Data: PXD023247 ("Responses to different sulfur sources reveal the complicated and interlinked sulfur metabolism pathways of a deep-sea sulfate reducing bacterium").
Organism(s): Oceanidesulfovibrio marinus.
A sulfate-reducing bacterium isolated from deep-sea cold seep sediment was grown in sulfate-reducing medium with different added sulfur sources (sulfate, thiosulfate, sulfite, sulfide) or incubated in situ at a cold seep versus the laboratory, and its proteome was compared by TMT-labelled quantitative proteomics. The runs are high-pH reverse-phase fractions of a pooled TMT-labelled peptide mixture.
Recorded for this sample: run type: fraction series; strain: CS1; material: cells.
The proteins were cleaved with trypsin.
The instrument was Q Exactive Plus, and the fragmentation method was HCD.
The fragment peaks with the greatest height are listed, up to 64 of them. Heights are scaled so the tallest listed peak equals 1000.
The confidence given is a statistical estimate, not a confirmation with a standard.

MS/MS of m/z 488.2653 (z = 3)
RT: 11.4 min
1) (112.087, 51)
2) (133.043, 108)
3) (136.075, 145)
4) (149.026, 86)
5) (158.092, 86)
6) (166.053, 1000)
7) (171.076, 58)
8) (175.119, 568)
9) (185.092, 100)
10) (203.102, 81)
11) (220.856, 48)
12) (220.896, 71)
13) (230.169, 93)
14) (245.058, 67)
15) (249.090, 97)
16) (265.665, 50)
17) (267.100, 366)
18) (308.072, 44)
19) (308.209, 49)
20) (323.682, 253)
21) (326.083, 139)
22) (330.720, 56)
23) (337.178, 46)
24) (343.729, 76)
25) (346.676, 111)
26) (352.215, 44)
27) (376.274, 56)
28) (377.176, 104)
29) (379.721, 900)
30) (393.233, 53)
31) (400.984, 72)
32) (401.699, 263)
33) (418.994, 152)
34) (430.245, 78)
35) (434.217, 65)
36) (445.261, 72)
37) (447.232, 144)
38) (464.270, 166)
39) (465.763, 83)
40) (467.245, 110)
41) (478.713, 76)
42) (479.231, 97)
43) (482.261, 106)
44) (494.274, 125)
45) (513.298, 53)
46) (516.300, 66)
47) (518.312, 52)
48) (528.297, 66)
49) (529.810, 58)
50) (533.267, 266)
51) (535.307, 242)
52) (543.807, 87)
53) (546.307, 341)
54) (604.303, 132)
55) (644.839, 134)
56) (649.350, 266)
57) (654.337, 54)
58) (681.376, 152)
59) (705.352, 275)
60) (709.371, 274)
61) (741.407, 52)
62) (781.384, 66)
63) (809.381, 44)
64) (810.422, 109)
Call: (+229.16)-RGSLDTAGVSDR, 0.99
Calculated mass: 1461.7739 Da
Explained intensity: 34%
Bonds covered: 7 of 11
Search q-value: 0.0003
Source protein: Small ribosomal subunit protein uS12 (rpsL, A0A6P1ZIK1)
Protein positions: 99-110
Taxon: Oceanidesulfovibrio marinus
Peptide ends: one end was not made by the enzyme
Residues whose order the peaks leave open: R1-S3, L4-D5, S10-D11
Marked peaks:
1) (112.087, 51) immonium R-NH3
2) (133.043, 108) n/a
3) (136.075, 145) n/a
4) (149.026, 86) n/a
5) (158.092, 86) y1-NH3
6) (166.053, 1000) n/a
7) (171.076, 58) n/a
8) (175.119, 568) y1
9) (185.092, 100) n/a
10) (203.102, 81) n/a
11) (220.856, 48) n/a
12) (220.896, 71) n/a
13) (230.169, 93) whole tag
14) (245.058, 67) n/a
15) (249.090, 97) n/a
16) (265.665, 50) b3^2
17) (267.100, 366) n/a
18) (308.072, 44) n/a
19) (308.209, 49) n/a
20) (323.682, 253) n/a
21) (326.083, 139) n/a
22) (330.720, 56) n/a
23) (337.178, 46) n/a
24) (343.729, 76) n/a
25) (346.676, 111) n/a
26) (352.215, 44) n/a
27) (376.274, 56) n/a
28) (377.176, 104) y3
29) (379.721, 900) b5^2
30) (393.233, 53) n/a
31) (400.984, 72) n/a
32) (401.699, 263) n/a
33) (418.994, 152) n/a
34) (430.245, 78) b6^2
35) (434.217, 65) n/a
36) (445.261, 72) n/a
37) (447.232, 144) n/a
38) (464.270, 166) n/a
39) (465.763, 83) b7^2
40) (467.245, 110) n/a
41) (478.713, 76) n/a
42) (479.231, 97) n/a
43) (482.261, 106) precursor-H2O^3
44) (494.274, 125) b8^2
45) (513.298, 53) b3-NH3
46) (516.300, 66) n/a
47) (518.312, 52) n/a
48) (528.297, 66) n/a
49) (529.810, 58) n/a
50) (533.267, 266) y5
51) (535.307, 242) n/a
52) (543.807, 87) b9^2
53) (546.307, 341) n/a
54) (604.303, 132) y6
55) (644.839, 134) b11^2
56) (649.350, 266) n/a
57) (654.337, 54) n/a
58) (681.376, 152) n/a
59) (705.352, 275) y7
60) (709.371, 274) n/a
61) (741.407, 52) b5-NH3
62) (781.384, 66) n/a
63) (809.381, 44) n/a
64) (810.422, 109) n/a